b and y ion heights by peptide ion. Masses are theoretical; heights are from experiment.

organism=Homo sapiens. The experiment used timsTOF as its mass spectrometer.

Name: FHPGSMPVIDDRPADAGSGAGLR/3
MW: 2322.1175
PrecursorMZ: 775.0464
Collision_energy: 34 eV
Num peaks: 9
564.299 79 y(12)++
621.813 58 y(13)++
688.374 75 y(8)+
785.403 35 y(16)++
833.929 22 y(17)++
882.412 72 b(17)++
971.476 100 y(20)++
1020.002 66 y(21)++
1081.514 51 b(10)+

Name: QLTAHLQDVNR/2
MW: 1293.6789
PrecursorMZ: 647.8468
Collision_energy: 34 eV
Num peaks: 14
242.150 34 b(2)+
289.162 53 y(2)+
388.230 44 y(3)+
414.235 14 b(4)+
503.257 54 y(4)+
551.294 27 b(5)+
631.316 100 y(5)+
664.378 42 b(6)+
744.400 51 y(6)+
881.459 64 y(7)+
907.463 40 b(8)+
952.496 35 y(8)+
1053.544 30 y(9)+
1166.628 43 y(10)+

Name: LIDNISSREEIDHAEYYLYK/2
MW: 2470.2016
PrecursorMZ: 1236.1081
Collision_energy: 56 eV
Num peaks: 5
423.260 100 y(3)+
456.245 33 b(4)+
586.324 47 y(4)+
1086.526 37 y(8)+
1270.664 62 b(11)+

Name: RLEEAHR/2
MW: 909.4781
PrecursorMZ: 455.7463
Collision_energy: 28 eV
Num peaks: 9
312.178 15 y(2)+
383.215 46 y(3)+
399.235 63 b(3)+
512.258 22 y(4)+
528.278 30 b(4)+
599.315 46 b(5)+
641.300 100 y(5)+
736.374 27 b(6)+
754.384 49 y(6)+

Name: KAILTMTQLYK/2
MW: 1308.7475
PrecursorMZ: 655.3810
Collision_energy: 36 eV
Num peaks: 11
310.176 68 y(2)+
426.307 57 b(4)+
527.355 47 b(5)+
551.319 58 y(4)+
652.366 100 y(5)+
783.407 47 y(6)+
884.455 50 y(7)+
887.502 78 b(8)+
997.539 56 y(8)+
1110.623 100 y(9)+
1181.660 33 y(10)+